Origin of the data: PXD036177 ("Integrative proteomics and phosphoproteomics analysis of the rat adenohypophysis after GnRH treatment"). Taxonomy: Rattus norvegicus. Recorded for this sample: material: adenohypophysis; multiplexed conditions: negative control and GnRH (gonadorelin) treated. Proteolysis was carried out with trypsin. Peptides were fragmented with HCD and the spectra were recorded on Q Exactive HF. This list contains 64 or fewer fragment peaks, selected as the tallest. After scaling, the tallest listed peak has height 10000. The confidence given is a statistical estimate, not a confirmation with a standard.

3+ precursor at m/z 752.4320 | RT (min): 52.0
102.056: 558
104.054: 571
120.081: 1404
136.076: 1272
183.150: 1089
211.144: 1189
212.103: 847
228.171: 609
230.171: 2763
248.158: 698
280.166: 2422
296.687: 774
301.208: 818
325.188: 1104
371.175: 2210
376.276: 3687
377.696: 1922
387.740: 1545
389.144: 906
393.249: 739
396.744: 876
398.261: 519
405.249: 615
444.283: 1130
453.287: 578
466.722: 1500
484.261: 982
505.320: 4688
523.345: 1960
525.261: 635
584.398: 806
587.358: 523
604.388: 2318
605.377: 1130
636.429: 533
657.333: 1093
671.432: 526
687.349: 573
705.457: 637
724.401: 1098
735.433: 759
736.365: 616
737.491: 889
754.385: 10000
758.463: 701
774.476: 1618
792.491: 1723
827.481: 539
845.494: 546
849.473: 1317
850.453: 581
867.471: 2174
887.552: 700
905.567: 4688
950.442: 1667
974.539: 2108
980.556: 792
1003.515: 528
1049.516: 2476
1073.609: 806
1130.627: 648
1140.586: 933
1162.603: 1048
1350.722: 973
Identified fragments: 657.33 -> y7, 754.39 -> y8, 377.70 -> y8^2, 867.47 -> y9, 980.56 -> y10, 1140.59 -> y11, 1350.72 -> y13, 301.21 -> b1, 398.26 -> b2, 705.46 -> b5, 792.49 -> b6, 905.57 -> b7, 774.48 -> b6-H2O, 887.55 -> b7-H2O, 371.18 -> int. PLC[Carbamidomethyl], 405.25 -> int. PPPL, 484.26 -> int. LPLC[Carbamidomethyl], 230.17 -> intact tag
Candidates, best first: {"[TMT6plex]-APPPLSLPLC[Carbamidomethyl]ILPPGSGSPR": "99%"}
Modified residues: a TMT 6/10/11-plex tag on the N-terminus and carbamidomethylation on C10; Formula: C100[13C]4H172N25[15N]O27S; Monoisotopic mass: 2254.2710 Da; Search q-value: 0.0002; Order not shown by the fragments: P3-L5, P8-L9, P14-R20
Probably mixed in: [TMT6plex]-ILQSSSEVGYDAM[Oxidation]LGDFVNMVEK[TMT6plex]/4 at m/z 752.39, with 376.28 -> y1, 505.32 -> y2, 584.40 -> b3, 604.39 -> y3, 671.43 -> b4, 735.43 -> y4, 758.46 -> b5, 845.49 -> b6, 849.47 -> y5, 974.54 -> b7, 1073.61 -> b8, 1130.63 -> b9